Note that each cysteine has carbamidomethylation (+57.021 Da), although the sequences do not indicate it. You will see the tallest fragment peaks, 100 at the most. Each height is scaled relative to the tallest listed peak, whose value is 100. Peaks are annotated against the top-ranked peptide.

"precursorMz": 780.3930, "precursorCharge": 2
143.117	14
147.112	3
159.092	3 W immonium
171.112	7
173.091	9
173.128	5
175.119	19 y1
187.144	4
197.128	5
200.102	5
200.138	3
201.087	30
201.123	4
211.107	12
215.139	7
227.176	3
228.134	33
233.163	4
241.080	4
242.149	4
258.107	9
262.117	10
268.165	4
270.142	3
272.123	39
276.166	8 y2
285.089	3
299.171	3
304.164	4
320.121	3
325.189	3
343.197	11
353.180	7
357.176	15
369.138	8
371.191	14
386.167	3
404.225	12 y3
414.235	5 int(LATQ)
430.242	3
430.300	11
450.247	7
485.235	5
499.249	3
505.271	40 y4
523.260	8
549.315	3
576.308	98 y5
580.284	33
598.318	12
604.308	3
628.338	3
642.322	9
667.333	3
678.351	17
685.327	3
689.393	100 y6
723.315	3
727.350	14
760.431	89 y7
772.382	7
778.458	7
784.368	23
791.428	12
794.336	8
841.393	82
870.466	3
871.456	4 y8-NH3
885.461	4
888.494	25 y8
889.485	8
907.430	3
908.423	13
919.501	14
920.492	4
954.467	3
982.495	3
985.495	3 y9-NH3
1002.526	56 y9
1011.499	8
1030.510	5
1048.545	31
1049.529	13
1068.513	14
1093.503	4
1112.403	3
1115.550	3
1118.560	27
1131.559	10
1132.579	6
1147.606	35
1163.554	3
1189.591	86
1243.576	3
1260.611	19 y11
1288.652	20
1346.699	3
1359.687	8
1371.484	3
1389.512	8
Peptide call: LWEENQALATQTR
ID confidence: 0.99
Modified residues: none; Formula: C67H106N20O23; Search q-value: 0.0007; From protein: Laminin subunit alpha-5 (LAMA5, O15230); Protein positions: 2359-2371; Measured neutral mass: 1558.771 Da; Order not shown by the fragments: L1-W2

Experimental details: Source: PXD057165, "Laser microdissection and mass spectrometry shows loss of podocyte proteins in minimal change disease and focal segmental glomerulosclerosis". The sample originates from Homo sapiens. Sample details: material: kidney glomeruli (laser-microdissected, FFPE biopsy); clinical group: membranous nephropathy. Proteolysis: trypsin. The mass spectrometer was Q Exactive.